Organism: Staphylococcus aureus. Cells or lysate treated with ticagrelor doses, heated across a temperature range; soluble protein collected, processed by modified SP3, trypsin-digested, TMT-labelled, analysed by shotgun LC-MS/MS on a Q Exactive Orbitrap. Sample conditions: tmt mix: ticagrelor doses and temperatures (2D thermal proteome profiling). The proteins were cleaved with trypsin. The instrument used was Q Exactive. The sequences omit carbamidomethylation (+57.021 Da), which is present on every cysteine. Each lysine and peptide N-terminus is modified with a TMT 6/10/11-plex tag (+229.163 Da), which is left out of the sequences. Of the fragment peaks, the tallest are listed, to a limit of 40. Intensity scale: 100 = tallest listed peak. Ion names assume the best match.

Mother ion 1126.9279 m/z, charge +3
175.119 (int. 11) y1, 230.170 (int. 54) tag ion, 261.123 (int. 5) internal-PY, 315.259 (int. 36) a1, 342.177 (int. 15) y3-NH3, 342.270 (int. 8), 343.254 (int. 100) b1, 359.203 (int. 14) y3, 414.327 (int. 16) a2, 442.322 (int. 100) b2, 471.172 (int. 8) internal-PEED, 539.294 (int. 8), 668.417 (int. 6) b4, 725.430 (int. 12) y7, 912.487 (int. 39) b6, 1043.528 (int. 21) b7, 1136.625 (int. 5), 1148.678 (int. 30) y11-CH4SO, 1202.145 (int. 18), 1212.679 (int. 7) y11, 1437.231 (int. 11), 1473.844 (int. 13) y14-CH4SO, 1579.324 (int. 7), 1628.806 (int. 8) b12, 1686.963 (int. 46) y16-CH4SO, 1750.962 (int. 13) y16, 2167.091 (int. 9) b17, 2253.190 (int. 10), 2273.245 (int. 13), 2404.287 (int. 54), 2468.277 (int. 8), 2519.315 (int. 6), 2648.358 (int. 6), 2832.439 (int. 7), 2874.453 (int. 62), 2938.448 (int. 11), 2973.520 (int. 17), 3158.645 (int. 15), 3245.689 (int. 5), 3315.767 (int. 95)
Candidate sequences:
* IVPEEDMPYLPDGRPIDIM(ox)LNPLGVPSR | 0.90
Mods: oxidation on M19
Chemical formula: C148[13C]4H245N36[15N]O45S2
Theoretical neutral mass: 3377.7566 Da
Precursor error: +1.6 ppm
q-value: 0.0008
Protein match: DNA-directed RNA polymerase subunit beta (rpoB, Q932F8)